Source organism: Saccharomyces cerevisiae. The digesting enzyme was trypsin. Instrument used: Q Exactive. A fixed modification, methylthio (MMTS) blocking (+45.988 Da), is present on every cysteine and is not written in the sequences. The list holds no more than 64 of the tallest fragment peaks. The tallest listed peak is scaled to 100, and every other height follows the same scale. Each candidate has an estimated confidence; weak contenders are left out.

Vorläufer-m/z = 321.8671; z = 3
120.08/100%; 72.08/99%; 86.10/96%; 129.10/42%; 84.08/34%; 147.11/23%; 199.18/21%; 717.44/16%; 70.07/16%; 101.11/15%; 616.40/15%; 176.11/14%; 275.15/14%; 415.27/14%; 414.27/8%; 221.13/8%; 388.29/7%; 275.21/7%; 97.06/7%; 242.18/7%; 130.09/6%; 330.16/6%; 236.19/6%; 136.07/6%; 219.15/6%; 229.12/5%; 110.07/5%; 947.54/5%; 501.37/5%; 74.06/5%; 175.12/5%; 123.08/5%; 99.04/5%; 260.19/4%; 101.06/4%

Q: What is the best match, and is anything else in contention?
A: VFTDIIKK [secure]

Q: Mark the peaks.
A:
147.11 → y1 +K
74.06 → y1++
275.21 → y2 +K
388.29 → y3 +I
501.37 → y4 +I
616.40 → y5 +D
717.44 → y6 +T
129.10 → y1-H2O
130.09 → y1-NH3
219.15 → a2
229.12 → DI internal
242.18 → IK internal
330.16 → TDI internal
72.08 → immonium V
84.08 → immonium K-NH3
86.10 → immonium L/I
101.11 → immonium K
120.08 → immonium F

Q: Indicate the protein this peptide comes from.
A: Protein MON2 (MON2, P48563), residues 793 to 800.

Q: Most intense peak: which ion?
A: The m/z 120.08 peak is immonium F, meaning the immonium ion of phenylalanine.

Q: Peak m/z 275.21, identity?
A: The identity of the m/z 275.21 peak is y2: the last 2 residues (KK), charge 1+.